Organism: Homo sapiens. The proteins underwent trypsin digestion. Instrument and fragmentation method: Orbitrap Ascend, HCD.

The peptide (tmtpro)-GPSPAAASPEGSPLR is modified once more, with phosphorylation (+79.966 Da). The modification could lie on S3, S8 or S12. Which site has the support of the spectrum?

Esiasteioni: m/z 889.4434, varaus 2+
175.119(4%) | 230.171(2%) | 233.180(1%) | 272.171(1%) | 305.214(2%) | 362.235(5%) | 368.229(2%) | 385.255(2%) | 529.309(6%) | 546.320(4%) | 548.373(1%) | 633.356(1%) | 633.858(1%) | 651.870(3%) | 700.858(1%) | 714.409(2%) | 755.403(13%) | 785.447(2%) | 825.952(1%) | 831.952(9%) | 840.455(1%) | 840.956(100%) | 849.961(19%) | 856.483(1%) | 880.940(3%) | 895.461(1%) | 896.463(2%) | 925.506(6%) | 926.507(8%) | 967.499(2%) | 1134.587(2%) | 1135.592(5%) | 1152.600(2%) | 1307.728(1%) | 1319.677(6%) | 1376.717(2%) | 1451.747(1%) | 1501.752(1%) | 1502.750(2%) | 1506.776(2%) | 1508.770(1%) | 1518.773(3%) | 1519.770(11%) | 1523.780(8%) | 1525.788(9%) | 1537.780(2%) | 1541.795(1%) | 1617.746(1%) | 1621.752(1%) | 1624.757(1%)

With the modification on S8 there is a fit to y5 at 529.309 and y7 at 755.403; with it on S12 there is not. A fit to b3 at 546.320, b5 at 714.409 and b6 at 785.447 is obtained with S8 and not with S3. The modified residue is S8: (tmtpro)-GPSPAAAS(ph)PEGSPLR.

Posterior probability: 99%
Peak annotations: 175.12 = y1; 305.21 = tag ion; 362.24 = b1; 368.23 = y3-NH3; 385.26 = y3; 529.31 = y5; 546.32 = b3; 714.41 = b5; 755.40 = y7; 785.45 = b6; 840.46 = p-H3PO4++; 856.48 = b7; 895.46 = y9-H3PO4; 896.46 = y9-H3PO4 isotope; 925.51 = b8-H3PO4; 1134.59 = y12-H3PO4